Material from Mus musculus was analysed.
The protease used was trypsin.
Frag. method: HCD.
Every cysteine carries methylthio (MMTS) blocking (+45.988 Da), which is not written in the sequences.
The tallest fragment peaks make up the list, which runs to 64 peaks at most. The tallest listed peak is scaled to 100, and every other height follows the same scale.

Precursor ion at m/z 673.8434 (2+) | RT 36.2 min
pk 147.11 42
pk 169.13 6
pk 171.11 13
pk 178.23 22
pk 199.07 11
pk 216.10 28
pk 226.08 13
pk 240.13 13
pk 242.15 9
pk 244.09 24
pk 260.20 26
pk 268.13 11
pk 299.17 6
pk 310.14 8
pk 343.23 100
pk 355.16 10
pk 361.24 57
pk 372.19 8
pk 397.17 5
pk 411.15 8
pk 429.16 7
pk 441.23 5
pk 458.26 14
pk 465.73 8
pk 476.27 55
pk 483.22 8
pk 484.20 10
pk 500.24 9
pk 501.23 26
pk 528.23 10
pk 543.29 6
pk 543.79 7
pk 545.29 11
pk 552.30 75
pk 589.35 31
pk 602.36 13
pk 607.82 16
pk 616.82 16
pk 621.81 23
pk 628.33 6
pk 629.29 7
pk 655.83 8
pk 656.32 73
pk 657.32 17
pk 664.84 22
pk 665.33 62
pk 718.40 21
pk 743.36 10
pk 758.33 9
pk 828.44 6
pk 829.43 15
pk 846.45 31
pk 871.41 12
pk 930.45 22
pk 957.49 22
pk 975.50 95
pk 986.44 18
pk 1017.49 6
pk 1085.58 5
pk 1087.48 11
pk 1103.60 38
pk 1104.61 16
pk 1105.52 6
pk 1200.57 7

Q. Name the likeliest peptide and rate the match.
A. NEKEQELN(+0.98)TLK
Posterior probability: 0.99

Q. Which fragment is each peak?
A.
* 147.11 = y1
* 260.20 = y2
* 361.24 = y3
* 476.27 = y4
* 589.35 = y5
* 718.40 = y6
* 846.45 = y7
* 975.50 = y8
* 1103.60 = y9
* 552.30 = y9++
* 616.82 = y10++
* 244.09 = b2
* 372.19 = b3
* 501.23 = b4
* 629.29 = b5
* 758.33 = b6
* 871.41 = b7
* 986.44 = b8
* 1087.48 = b9
* 1200.57 = b10
* 343.23 = y3-H2O
* 458.26 = y4-H2O
* 828.44 = y7-H2O
* 829.43 = y7-NH3
* 957.49 = y8-H2O
* 1085.58 = y9-H2O
* 543.29 = y9-H2O++
* 543.79 = y9-NH3++
* 607.82 = y10-H2O++
* 226.08 = b2-H2O
* 355.16 = b3-NH3
* 483.22 = b4-H2O
* 484.20 = b4-NH3
* 216.10 = a2
* 664.84 = precursor-H2O++
* 665.33 = precursor-NH3++
* 500.24 = int EQEL

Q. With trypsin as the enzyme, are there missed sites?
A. n = 1; after K3.